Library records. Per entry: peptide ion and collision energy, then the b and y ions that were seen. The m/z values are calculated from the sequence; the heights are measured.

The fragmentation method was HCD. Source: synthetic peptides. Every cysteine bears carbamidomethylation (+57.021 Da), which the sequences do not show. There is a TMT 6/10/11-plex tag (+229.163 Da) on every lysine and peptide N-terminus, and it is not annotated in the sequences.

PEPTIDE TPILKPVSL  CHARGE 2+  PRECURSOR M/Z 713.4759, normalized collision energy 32
219.134	1	y(2)
331.218	100	b(1)
415.255	10	y(4)
506.352	57	b(5)²⁺
541.355	7	b(3)
548.371	8	y(8)²⁺
554.878	3	b(6)²⁺
604.413	35	b(7)²⁺
647.929	24	b(8)²⁺
654.439	8	b(4)
772.513	12	y(5)
885.597	8	y(6)
998.681	1	y(7)
1011.697	4	b(5)
1095.734	47	y(8)

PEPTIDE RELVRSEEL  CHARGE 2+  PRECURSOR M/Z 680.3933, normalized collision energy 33
132.102	2	y(1)
261.145	1	y(2)
386.271	25	b(1)
442.287	37	b(5)²⁺
485.803	6	b(6)²⁺
515.314	9	b(2)
550.325	59	b(7)²⁺
614.846	100	b(8)²⁺
628.398	3	b(3)
633.320	3	y(5)
727.466	4	b(4)
732.389	3	y(6)
845.473	11	y(7)
974.515	16	y(8)

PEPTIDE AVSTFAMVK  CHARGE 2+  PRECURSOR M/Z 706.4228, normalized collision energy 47
301.207	100	b(1)
376.276	95	y(1)
400.276	38	b(2)
475.344	20	y(2)
487.308	32	b(3)
588.355	30	b(4)
606.385	9	y(3)
677.422	9	y(4)
735.424	28	b(5)
806.461	19	b(6)
824.490	6	y(5)

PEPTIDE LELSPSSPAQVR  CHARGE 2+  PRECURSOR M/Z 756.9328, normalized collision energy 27
175.119	47	y(1)
274.187	4	y(2)
343.254	76	b(1)
402.246	4	y(3)
421.230	2	y(8)²⁺
472.297	100	b(2)
570.336	14	y(5)
585.381	62	b(3)
657.368	6	y(6)
672.413	85	b(4)
744.400	3	y(7)
841.453	60	y(8)
856.498	9	b(6)
928.485	41	y(9)
943.530	25	b(7)
1041.569	29	y(10)
1111.620	6	b(9)
1170.611	29	y(11)
1239.678	7	b(10)
1338.747	7	b(11)

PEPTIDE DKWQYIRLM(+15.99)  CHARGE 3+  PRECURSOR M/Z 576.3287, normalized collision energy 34
166.053	35	y(1)
279.137	16	y(2)
345.197	68	b(1)
351.731	33	b(2)²⁺
435.238	4	y(3)
444.771	29	b(3)²⁺
508.800	99	b(4)²⁺
548.323	8	y(4)
590.332	100	b(5)²⁺
646.874	44	b(6)²⁺
691.894	20	y(8)²⁺
711.386	13	y(5)
724.924	3	b(7)²⁺
839.444	7	y(6)
1025.524	3	y(7)

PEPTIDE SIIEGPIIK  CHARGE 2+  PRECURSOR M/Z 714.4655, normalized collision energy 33
317.202	53	b(1)
376.276	100	y(1)
430.286	81	b(2)
489.360	40	y(2)
543.370	36	b(3)
672.413	76	b(4)
699.497	37	y(4)
729.434	45	b(5)
756.518	100	y(5)
885.561	54	y(6)
939.571	32	b(7)
998.645	42	y(7)
1052.655	37	b(8)

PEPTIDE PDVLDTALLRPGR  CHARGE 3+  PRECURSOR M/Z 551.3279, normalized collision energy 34
175.119	8	y(1)
299.693	2	y(5)²⁺
329.193	16	y(3)
356.235	3	y(6)²⁺
391.753	2	y(7)²⁺
442.277	100	y(8)²⁺
485.294	2	y(4)
499.791	3	y(9)²⁺
541.318	14	b(3)
556.333	4	y(10)²⁺
598.378	3	y(5)
605.867	23	y(11)²⁺
654.402	7	b(4)
662.395	8	b(10)²⁺
663.380	3	y(12)²⁺
711.462	2	y(6)
739.432	8	b(12)²⁺
769.429	36	b(5)
870.477	4	b(6)
883.547	2	y(8)
941.514	5	b(7)
998.574	1	y(9)
1054.598	2	b(8)

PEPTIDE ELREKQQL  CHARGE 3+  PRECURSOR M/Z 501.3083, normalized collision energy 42
132.102	19	y(1)
260.160	6	y(2)
314.703	19	b(3)²⁺
359.213	100	b(1)
379.224	5	b(4)²⁺
472.297	43	b(2)
515.814	39	y(6)²⁺
557.853	27	b(5)²⁺
572.356	50	y(7)²⁺
621.882	12	b(6)²⁺
745.477	9	y(4)
757.441	27	b(4)
874.520	11	y(5)

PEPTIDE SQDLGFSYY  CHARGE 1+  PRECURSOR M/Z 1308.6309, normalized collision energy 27
317.202	7	b(1)
445.261	17	b(2)
560.288	100	b(3)
673.372	50	b(4)
730.393	42	b(5)
749.350	1	y(6)
877.462	71	b(6)
964.494	54	b(7)
992.436	2	y(8)
1127.557	41	b(8)

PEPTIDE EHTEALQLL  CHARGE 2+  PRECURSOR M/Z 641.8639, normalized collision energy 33
132.102	5	y(1)
245.186	9	y(2)
359.213	2	b(1)
363.685	25	b(4)²⁺
373.245	2	y(3)
399.203	100	b(5)²⁺
455.745	29	b(6)²⁺
496.272	5	b(2)
519.775	38	b(7)²⁺
576.317	4	b(8)²⁺
597.319	2	b(3)
726.362	6	b(4)
797.399	12	b(5)
910.483	13	b(6)
1038.542	5	b(7)

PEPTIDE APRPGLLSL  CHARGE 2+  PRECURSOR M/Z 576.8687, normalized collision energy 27
132.102	9	y(1)
219.134	55	y(2)
301.207	100	b(1)
332.218	10	y(3)
354.721	7	b(5)²⁺
411.263	9	b(6)²⁺
467.805	40	b(7)²⁺
511.321	82	b(8)²⁺
554.361	28	b(3)
599.376	34	y(6)
852.530	65	y(8)
934.604	11	b(7)

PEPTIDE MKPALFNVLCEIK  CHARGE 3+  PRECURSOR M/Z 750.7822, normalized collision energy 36
359.738	8	b(2)²⁺
361.211	3	b(1)
376.276	29	y(1)
389.720	3	y(4)²⁺
443.783	15	b(4)²⁺
489.360	21	y(2)
500.325	25	b(5)²⁺
573.859	26	b(6)²⁺
618.402	18	y(3)
630.881	100	b(7)²⁺
680.415	42	b(8)²⁺
718.469	7	b(2)
736.957	13	b(9)²⁺
778.433	39	y(4)
816.972	3	b(10)²⁺
881.493	3	b(11)²⁺
886.558	3	b(4)
891.517	25	y(5)
945.568	1	y(12)²⁺
990.586	5	y(6)
999.643	5	b(5)
1104.628	5	y(7)
1146.711	3	b(6)
1251.697	2	y(8)
1260.754	5	b(7)
1359.822	2	b(8)
1472.906	1	b(9)
1532.871	2	y(11)

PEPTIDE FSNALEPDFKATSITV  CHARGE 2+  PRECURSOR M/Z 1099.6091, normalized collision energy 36
219.134	6	y(2)
377.239	54	b(1)
464.271	31	b(2)
578.314	52	b(3)
649.351	71	b(4)
762.435	62	b(5)
804.445	40	b(10)²⁺
839.964	26	b(11)²⁺
867.977	1	y(14)²⁺
890.488	34	b(12)²⁺
891.477	100	b(6)
911.493	2	y(15)²⁺
934.004	44	b(13)²⁺
948.593	10	y(7)
988.530	3	b(7)
990.546	20	b(14)²⁺
1041.070	12	b(15)²⁺
1095.661	29	y(8)
1103.557	32	b(8)
1210.688	2	y(9)
1250.625	5	b(9)
1307.741	37	y(10)
1436.783	6	y(11)
1549.867	4	y(12)
1607.883	1	b(10)
1620.905	2	y(13)
1821.980	1	y(15)